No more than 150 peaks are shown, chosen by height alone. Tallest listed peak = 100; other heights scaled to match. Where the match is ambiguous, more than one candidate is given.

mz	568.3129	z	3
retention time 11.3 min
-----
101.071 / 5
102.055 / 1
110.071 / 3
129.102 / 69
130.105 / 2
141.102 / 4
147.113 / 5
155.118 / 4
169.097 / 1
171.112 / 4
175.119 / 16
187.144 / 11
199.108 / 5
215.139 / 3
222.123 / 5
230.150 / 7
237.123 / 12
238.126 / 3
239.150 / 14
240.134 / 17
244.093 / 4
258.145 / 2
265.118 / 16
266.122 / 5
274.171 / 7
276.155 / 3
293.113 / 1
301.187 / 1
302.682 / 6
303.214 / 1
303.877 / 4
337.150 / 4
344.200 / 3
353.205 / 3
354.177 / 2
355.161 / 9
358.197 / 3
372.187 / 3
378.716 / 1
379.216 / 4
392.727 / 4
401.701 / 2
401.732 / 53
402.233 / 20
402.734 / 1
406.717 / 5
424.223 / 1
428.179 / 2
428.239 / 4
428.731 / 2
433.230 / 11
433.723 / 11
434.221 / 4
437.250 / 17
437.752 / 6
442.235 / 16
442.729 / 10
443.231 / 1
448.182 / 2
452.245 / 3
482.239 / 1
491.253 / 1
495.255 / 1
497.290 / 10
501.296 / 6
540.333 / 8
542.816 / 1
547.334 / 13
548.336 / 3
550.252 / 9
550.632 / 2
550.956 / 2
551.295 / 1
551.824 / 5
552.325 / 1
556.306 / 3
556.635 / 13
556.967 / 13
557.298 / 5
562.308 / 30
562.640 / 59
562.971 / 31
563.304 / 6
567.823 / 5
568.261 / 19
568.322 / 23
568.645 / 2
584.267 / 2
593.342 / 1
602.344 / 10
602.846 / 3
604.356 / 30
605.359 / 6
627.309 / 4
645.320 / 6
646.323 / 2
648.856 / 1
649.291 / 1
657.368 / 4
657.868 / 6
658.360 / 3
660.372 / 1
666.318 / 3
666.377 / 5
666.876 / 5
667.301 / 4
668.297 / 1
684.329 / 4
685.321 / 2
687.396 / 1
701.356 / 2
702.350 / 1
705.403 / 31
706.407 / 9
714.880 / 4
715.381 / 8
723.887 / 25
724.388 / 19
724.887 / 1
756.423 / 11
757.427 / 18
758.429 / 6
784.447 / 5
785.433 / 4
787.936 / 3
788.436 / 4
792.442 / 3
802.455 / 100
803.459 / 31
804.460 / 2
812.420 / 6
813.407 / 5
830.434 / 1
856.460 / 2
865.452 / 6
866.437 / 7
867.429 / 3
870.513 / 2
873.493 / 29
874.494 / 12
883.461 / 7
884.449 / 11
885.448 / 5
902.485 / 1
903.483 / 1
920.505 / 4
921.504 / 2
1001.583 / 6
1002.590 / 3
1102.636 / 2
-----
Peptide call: not identified
Measured neutral mass: 1701.917 Da

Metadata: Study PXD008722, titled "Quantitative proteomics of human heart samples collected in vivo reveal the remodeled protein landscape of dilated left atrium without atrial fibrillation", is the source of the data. The biological source of the sample is Homo sapiens. Experimental condition: material: right atrium biopsy; clinical group: mitral valve regurgitation; fraction: 1. Proteins were digested with trypsin. Instrument used: Q Exactive. Fragmentation used: HCD.